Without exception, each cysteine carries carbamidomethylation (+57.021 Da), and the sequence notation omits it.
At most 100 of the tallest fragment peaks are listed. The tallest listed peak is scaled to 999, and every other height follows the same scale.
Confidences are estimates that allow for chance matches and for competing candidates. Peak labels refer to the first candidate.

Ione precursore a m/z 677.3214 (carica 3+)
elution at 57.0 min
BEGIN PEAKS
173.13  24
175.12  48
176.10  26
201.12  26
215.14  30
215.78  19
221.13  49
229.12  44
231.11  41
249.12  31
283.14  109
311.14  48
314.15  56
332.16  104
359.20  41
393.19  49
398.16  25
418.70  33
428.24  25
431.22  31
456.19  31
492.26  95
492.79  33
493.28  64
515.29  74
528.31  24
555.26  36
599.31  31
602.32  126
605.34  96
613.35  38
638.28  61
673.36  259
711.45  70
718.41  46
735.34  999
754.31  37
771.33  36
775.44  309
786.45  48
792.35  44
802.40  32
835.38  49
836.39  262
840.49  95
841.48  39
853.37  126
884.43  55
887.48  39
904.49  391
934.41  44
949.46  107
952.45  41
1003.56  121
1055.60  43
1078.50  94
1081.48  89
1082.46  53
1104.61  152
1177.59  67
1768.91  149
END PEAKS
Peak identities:
735.34  y6
836.39  y7
853.37  b8
283.14  a2
949.46  y8
1078.50  y9
1081.48  b10
1177.59  y10
638.28  y5
175.12  y1
311.14  b2
952.45  b9
754.31  b7
418.70  y7(2+)
Candidate sequences:
- FYSPSDGVVELTPSNFDR: 99%
Chemical formula: C91H132N22O31
Mass error: -0.3 ppm
Matched intensity: 39%
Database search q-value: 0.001
Protein's organism: Drosophila melanogaster
Neutral mass: 2028.942 Da
Residues whose order the peaks leave open: F1-Y2, S3-G7, S14-D17

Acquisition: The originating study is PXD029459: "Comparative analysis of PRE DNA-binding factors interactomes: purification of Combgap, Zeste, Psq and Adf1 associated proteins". Derived from Drosophila melanogaster. Sample conditions: strain: S2 cells; material: nuclear extract; extract: immunoprecipitation eluate. Enzyme used for proteolysis: trypsin. The spectra were recorded on Orbitrap Fusion Lumos.